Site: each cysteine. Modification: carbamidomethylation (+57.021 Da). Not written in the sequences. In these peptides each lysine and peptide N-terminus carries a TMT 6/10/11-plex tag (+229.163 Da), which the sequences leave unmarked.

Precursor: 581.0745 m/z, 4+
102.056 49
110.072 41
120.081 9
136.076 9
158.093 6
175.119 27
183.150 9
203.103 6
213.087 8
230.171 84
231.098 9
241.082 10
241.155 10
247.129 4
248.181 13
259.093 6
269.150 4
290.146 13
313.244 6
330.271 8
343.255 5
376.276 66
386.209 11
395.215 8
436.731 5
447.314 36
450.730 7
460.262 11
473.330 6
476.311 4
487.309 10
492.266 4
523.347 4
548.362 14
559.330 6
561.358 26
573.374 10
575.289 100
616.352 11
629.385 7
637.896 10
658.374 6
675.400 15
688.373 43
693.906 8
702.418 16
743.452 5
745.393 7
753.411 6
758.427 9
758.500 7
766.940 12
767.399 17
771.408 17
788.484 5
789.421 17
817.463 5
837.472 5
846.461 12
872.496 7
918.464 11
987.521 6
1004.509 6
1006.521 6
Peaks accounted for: y1 (376.276) | y2 (447.314) | y3 (561.358) | y4 (675.400) | y5 (788.484) | y6^2+ (573.374) | y7^2+ (637.896) | y8^2+ (702.418) | y9^2+ (766.940) | y10^2+ (817.463) | b2 (460.262) | b3 (575.289) | b4 (688.373) | b5 (789.421) | b6 (918.464) | y4-NH3 (658.374) | y7-NH3^2+ (629.385) | y8-NH3^2+ (693.906) | y9-NH3^2+ (758.427) | y13-NH3^2+ (987.521) | b5-H2O (771.408) | int TE-CO (203.103) | int TE-H2O (213.087) | int TE (231.098) | int EE-H2O (241.082) | int EE (259.093) | int EK (487.309) | int EEK (616.352) | int EEEK (745.393) | imm(E) (102.056) | tag ion (230.171)
Candidate sequences:
#1 TEDLTEEEKLNNAK (confident)
Molecular formula: C91[13C]12H172N21[15N]3O35 | Monoisotopic mass: 2320.2731 Da | Precursor error: -1.8 ppm | Share of listed intensity explained: 68% | Bond coverage: 12 of 13 | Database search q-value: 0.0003 | From protein: Lymphocyte cytosolic protein 1 (L-plastin) (LCP1, A0A669DPK6) | Residues: 576-589 | Organism: Oreochromis niloticus | Neutral mass: 2320.269 Da | Residues the ladder does not order: T1-E2

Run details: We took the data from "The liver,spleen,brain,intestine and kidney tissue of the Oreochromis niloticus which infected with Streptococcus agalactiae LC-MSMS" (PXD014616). Taxonomy: Oreochromis niloticus niloticus. Conditions of this sample: fraction: 5. Digestion was done with trypsin. Fragmentation: HCD; instrument: Q Exactive.